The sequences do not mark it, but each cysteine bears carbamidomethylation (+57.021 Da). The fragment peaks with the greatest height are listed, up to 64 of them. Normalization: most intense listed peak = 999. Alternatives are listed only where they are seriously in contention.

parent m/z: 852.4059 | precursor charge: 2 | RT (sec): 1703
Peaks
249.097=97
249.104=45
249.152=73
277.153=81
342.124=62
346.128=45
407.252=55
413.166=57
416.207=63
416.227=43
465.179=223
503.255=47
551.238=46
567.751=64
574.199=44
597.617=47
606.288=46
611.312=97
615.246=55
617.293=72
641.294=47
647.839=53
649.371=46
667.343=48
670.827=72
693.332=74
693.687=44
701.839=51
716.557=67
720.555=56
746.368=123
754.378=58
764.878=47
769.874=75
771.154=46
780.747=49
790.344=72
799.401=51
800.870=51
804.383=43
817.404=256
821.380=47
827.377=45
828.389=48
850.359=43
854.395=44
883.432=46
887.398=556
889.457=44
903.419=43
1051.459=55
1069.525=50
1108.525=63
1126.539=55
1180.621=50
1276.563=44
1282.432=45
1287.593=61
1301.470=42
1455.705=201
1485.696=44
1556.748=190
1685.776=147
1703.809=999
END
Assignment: YLKPEDAPPDLTDTE
Probability correct: 99%
Other possibilities: none
PTMs: none | Precursor error: +2.0 ppm | Intensity explained: 39% | Cleavages seen: 9 of 14 | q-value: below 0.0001 | Cleavage: one end was not made by the enzyme
Labelled peaks: 249.104 is y2, 465.179 is y4, 790.344 is y7, 887.398 is y8, 277.153 is b2, 746.368 is b6, 817.404 is b7, 1126.539 is b10, 670.827 is b12^2+, 1455.705 is b13, 1556.748 is b14, 346.128 is y3-18, 799.401 is b7-18, 1108.525 is b10-18, 611.312 is b11-18^2+, 769.874 is b14-18^2+, 413.166 is int. PEDA

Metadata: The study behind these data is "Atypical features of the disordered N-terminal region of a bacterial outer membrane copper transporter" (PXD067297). Organism(s): Caulobacter vibrioides NA1000. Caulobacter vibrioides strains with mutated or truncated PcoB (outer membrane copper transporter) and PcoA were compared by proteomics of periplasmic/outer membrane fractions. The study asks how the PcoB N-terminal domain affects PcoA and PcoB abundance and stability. The protease used was trypsin. MS instrument: timsTOF Pro.